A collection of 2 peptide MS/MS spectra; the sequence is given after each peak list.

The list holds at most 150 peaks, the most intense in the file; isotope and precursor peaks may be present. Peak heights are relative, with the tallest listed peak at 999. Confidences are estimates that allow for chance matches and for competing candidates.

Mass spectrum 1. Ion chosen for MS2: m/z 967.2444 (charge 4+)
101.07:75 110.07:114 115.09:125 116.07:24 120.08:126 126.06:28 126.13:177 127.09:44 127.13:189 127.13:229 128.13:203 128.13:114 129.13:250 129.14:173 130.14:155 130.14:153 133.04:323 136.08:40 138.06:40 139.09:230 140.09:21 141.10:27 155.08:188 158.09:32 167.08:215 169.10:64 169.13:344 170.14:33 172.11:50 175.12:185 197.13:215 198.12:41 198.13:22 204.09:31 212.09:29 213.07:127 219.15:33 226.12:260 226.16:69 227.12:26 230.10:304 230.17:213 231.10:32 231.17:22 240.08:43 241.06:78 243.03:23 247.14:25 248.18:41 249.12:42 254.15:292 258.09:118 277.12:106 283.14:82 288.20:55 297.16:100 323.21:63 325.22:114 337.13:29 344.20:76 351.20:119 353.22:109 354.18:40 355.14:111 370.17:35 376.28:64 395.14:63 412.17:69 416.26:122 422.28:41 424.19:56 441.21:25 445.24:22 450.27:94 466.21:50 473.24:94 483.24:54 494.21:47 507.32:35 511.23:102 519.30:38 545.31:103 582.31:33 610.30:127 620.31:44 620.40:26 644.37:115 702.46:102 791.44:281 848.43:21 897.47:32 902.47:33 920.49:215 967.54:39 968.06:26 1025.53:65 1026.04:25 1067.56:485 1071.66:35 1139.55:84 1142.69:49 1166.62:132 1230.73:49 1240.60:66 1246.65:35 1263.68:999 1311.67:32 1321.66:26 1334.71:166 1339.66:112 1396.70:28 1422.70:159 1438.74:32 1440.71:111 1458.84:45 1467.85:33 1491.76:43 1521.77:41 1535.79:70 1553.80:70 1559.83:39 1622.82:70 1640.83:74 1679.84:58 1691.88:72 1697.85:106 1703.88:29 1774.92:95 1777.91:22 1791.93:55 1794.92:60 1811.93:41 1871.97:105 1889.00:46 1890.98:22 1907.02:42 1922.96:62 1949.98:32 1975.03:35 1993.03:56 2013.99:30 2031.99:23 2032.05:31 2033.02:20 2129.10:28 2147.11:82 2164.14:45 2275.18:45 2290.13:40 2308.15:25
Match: C(cam)PPGVVPAC(cam)HNSK(tmt)DTVTISGPQAPVFEFVEQLR - 99%
Taxon: Homo sapiens
Peak identities:
101.07 Imm-Q
110.07 Imm-H
120.08 Imm-F
126.13 reporter ion
127.09 internal PG-CO
127.13 reporter ion
127.13 reporter ion
128.13 reporter ion
128.13 reporter ion
129.13 reporter ion
129.14 reporter ion
130.14 reporter ion
130.14 reporter ion
133.04 a1
141.10 internal PA-CO
155.08 internal PG
158.09 y1-NH3
169.10 internal PA
169.13 internal VP-CO
170.14 internal VP-CO M+1
175.12 y1
197.13 internal VP
198.12 internal PQ-CO
198.13 internal VP M+1
219.15 internal VF-CO
226.12 internal PQ
227.12 internal PQ M+1
230.10 a2
230.17 tag ion
231.10 a2 M+1
231.17 tag ion M+1
240.08 b2-H2O
247.14 internal VF
249.12 internal FE-CO
254.15 internal PGV
258.09 b2
277.12 internal FE
283.14 internal GPQ
288.20 y2
297.16 internal PQA
337.13 b3-H2O
344.20 internal PVF
351.20 internal PPGV
353.22 internal PGVV
354.18 internal GPQA
355.14 b3
370.17 internal SGPQ
412.17 b4
416.26 y3
424.19 internal FEF
450.27 internal PPGVV
473.24 internal PVFE
483.24 a5
511.23 b5
545.31 y4
582.31 a6
610.30 b6
620.31 internal PVFEF
644.37 y5
791.44 y6
902.47 y7-H2O
920.49 y7
1067.56 y8
1166.62 y9
1246.65 y10-NH3
1263.68 y10
1334.71 y11
1535.79 y25-H2O^2+
1559.83 y13
1703.88 y15
2031.99 b17-H2O
2290.13 b20-NH3

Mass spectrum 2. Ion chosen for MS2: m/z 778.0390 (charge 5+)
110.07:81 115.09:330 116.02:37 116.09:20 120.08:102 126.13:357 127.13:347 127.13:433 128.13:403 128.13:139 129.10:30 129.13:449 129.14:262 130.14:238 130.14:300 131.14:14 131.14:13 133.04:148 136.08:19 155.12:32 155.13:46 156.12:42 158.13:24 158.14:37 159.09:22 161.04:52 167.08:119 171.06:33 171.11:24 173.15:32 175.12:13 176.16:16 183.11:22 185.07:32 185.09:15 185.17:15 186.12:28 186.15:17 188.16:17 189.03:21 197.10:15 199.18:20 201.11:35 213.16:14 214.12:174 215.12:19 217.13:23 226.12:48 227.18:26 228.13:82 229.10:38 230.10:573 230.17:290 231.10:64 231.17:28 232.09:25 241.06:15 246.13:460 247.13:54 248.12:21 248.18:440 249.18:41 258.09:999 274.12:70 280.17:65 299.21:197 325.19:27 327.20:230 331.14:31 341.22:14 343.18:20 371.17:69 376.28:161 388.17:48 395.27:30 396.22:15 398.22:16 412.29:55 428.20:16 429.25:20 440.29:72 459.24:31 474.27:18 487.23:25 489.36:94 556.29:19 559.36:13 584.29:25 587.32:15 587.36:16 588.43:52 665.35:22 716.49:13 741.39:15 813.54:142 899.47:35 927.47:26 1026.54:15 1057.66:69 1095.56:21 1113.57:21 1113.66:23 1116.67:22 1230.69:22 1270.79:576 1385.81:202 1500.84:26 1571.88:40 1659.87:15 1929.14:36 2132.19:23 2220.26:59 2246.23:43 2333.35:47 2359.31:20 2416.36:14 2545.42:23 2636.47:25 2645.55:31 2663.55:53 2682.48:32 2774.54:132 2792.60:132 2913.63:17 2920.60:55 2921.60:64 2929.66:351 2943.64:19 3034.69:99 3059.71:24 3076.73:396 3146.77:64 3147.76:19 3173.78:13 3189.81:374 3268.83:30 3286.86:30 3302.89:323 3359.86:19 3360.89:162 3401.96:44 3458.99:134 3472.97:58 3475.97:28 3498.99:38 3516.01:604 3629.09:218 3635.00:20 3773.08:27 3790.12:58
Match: (tmt)-PC(cam)IGGVILFHETLYQK(tmt)ADDGRPFPQVIK(tmt) - 90%
Taxon: Homo sapiens
Peak identities:
110.07 Imm-H
120.08 Imm-F
126.13 reporter ion
127.13 reporter ion
127.13 reporter ion
128.13 reporter ion
128.13 reporter ion
129.13 reporter ion
129.14 reporter ion
130.14 reporter ion
130.14 reporter ion
131.14 reporter ion
131.14 reporter ion
133.04 Imm-C(cam)
136.08 Imm-Y
230.17 tag ion
231.17 tag ion M+1
376.28 y1
489.36 y2
588.43 y3
716.49 y4
813.54 y5
1057.66 y7
1270.79 y9
1385.81 y10
1500.84 y11
1571.88 y12
1929.14 y13
2220.26 y15
2333.35 y16
2416.36 y17-H2O
2545.42 y18-H2O
2682.48 y19-H2O
2943.64 y21-NH3
3268.83 y25-H2O
3286.86 y25

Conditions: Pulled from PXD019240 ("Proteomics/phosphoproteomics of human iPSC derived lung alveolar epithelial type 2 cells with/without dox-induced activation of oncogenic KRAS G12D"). Sample source (organism): Homo sapiens. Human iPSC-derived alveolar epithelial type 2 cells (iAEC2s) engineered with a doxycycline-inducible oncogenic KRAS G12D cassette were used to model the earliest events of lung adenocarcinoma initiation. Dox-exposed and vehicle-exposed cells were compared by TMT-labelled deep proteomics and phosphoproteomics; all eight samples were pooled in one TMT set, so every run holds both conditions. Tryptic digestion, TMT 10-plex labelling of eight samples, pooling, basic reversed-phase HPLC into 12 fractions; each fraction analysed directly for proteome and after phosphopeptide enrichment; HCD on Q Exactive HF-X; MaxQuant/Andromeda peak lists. Digest: trypsin. Which instrument? Q Exactive HF-X. These are deconvoluted peaks, so an ion of higher charge, the precursor included, can appear at its 1+ m/z.